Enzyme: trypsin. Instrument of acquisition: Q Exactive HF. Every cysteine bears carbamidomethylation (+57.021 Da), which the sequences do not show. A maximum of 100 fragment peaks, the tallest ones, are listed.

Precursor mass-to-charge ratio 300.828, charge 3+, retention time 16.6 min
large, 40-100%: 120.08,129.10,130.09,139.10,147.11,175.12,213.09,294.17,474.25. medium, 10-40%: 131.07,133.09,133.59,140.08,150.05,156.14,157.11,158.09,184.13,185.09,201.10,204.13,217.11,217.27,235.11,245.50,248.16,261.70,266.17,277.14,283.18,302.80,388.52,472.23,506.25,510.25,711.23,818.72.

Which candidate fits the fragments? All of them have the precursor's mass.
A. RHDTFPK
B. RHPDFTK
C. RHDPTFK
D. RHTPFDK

Final answer: B, RHPDFTK. Matched b and y ions by option: 3 for A, 5 for B, 3 for C and 2 for D.

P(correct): 0.99
Fragment annotation:
* 120.08 = imm. F
* 129.10 = y1-H2O
* 130.09 = y1-NH3
* 147.11 = y1
* 248.16 = y2
* 266.17 = a2
* 277.14 = b2-NH3
* 294.17 = b2
* 506.25 = b4
* 510.25 = y4